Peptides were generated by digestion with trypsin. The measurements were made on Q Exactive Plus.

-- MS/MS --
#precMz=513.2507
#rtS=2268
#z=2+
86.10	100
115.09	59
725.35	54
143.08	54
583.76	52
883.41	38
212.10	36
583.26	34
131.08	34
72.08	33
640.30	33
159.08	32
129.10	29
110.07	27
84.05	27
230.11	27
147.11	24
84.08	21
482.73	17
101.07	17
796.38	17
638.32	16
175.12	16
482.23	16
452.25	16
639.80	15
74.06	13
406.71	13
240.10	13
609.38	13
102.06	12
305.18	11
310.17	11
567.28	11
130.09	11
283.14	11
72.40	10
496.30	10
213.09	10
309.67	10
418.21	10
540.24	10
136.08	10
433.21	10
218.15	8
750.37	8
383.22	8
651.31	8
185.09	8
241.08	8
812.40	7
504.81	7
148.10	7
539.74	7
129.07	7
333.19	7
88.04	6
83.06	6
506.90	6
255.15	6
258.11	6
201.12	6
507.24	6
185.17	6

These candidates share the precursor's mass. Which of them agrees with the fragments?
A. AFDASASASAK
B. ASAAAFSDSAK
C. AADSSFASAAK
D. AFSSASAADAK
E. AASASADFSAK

Option E.

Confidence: 99%
Fragment matches:
- y1, 147.11
- y2, 218.15
- y3, 305.18
- y4, 452.25
- y5, 567.28
- y6, 638.32
- y7, 725.35
- y8, 796.38
- y9, 883.41
- b2, 143.08
- b3, 230.11
- y1-18, 129.10
- y1-17, 130.09
- y2-17, 201.12
- y9-18^2, 433.21
- b3-18, 212.10
- b4-18, 283.14
- a2, 115.09
- imm K-17, 84.08
- imm D, 88.04